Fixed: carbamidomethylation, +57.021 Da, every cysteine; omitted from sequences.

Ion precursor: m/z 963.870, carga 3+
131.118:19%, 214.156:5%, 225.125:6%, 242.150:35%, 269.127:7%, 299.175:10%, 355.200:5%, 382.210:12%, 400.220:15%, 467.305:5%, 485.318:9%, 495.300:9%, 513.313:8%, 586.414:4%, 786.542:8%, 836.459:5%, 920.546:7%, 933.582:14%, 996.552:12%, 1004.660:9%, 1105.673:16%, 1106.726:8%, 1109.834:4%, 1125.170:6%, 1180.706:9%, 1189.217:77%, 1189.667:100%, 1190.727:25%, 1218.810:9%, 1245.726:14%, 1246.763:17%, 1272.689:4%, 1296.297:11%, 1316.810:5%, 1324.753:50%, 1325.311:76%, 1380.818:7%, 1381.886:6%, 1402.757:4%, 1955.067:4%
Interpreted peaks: {"586.414": "y5", "786.542": "y7", "933.582": "y8", "467.305": "y8^2", "1105.673": "y10", "1245.726": "y22^2", "1324.753": "y24^2", "242.150": "b2", "299.175": "b3", "400.220": "b4", "513.313": "b5", "836.459": "b15^2", "225.125": "b2-NH3", "382.210": "b4-H2O", "495.300": "b5-H2O", "214.156": "a2"}
Best hit: LQGTLPVEARENSLYLTAFTVIGIRK [good, 90%]
Formula: C131H217N35O38 | Monoisotopic mass: 2888.6124 Da | Matched intensity: 33% | Source protein: Complement C5 (C5, P01031) | Neutral mass: 2888.588 Da | Residues the ladder does not order: L1-Q2, P6-Y15, T17-A18, T20-V21, I22-K26

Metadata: Organism(s): Homo sapiens. Proteolysis: trypsin. Fragmentation = HCD.